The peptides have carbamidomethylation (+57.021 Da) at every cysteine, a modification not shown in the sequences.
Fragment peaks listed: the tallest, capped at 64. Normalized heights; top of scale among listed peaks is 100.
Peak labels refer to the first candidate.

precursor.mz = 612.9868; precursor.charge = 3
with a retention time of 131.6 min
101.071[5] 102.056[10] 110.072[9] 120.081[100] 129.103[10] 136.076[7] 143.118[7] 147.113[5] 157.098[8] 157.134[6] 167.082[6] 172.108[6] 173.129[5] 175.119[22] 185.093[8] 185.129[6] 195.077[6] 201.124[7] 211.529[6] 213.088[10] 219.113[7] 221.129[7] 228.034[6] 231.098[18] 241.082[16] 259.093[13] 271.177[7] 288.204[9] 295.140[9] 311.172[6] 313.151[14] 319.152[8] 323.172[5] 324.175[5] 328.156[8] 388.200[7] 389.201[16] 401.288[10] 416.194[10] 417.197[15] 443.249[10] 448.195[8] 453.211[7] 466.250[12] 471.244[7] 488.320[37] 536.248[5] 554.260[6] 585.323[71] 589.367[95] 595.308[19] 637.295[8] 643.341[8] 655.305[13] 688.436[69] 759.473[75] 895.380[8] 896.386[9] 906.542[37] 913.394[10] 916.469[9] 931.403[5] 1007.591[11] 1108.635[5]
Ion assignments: 101.07 [imm Q]; 102.06 [a1]; 120.08 [imm F]; 157.10 [internal-PS-CO]; 167.08 [internal-PS-H2O]; 173.13 [internal-VT-CO]; 175.12 [y1]; 185.09 [internal-PS]; 201.12 [internal-VT]; 219.11 [internal-FA]; 231.10 [a2]; 241.08 [b2-H2O]; 259.09 [b2]; 271.18 [y2-NH3]; 288.20 [y2]; 295.14 [internal-PSQ-H2O]; 313.15 [internal-PSQ]; 401.29 [y3]; 488.32 [y4]; 589.37 [y5]; 688.44 [y6]; 759.47 [y7]; 906.54 [y8]; 913.39 [b9-H2O]; 931.40 [b9]; 1007.59 [y9]; 1108.64 [y10]
Top hit: Q[Deamidated]EPSQGTTTFAVTSILR - high
Elemental formula: C79H129N21O29
Calculated mass: 1835.9265 Da
Error: +6.6 ppm
Intensity explained: 62%
Backbone bonds with an ion: 11 of 16
Source protein: Immunoglobulin heavy constant alpha 1 (IGHA1, P01876)
Position in protein: 283-299

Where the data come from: organism=Homo sapiens. Sample conditions: material: stimulated saliva; extract: LysC and trypsin digest; method: nano-LC C18 reversed phase, Q Exactive HF, top12 DDA HCD. Enzymatic digestion was performed using trypsin. Fragmentation | HCD.